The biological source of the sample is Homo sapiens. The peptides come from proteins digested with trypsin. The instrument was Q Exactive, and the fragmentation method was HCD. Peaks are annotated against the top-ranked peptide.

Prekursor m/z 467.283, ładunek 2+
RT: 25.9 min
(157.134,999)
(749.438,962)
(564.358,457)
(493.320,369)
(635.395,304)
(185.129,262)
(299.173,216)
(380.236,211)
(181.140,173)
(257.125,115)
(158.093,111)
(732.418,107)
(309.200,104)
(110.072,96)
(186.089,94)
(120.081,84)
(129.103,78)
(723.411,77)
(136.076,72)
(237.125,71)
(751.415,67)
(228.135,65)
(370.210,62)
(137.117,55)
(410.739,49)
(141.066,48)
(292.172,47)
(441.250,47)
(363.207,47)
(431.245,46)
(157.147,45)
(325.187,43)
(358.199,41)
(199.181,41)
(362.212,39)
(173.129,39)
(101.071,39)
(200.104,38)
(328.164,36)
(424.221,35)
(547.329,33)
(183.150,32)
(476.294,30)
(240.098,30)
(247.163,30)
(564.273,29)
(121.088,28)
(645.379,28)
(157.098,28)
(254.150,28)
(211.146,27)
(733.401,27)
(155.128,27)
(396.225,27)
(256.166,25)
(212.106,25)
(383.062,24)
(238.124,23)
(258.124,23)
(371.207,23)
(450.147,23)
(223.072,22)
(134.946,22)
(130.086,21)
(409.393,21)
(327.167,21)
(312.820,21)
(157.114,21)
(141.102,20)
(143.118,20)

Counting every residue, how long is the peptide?
Residues: 9.

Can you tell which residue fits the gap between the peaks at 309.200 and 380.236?
Observed 71.036, residue mass 71.037, matched to alanine (A).

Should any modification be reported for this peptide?
Yes. Reportable: a heavy SILAC label on R9.

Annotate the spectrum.
181.140  y1
309.200  y2
380.236  y3
493.320  y4
247.163  y4^2+
564.358  y5
635.395  y6
749.438  y7
185.129  b2
299.173  b3
370.210  b4
441.250  b5
292.172  y2-NH3
363.207  y3-NH3
476.294  y4-NH3
547.329  y5-NH3
732.418  y7-NH3
424.221  b5-NH3
157.134  a2
158.093  internal NA-CO
186.089  internal NA
200.104  internal AQ
228.135  internal IN
256.166  internal AAL
257.125  internal NAA
101.071  imm. Q

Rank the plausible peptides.
AINAALAQR[Label:13C(6)]
Est. probability: 99%

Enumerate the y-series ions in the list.
y1, y2, y3, y4, y5, y6 and y7.

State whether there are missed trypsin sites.
No missed sites.

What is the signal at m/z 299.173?
The annotation at m/z 299.173 is b3, which stands for the first 3 residues (AIN), charge 1+.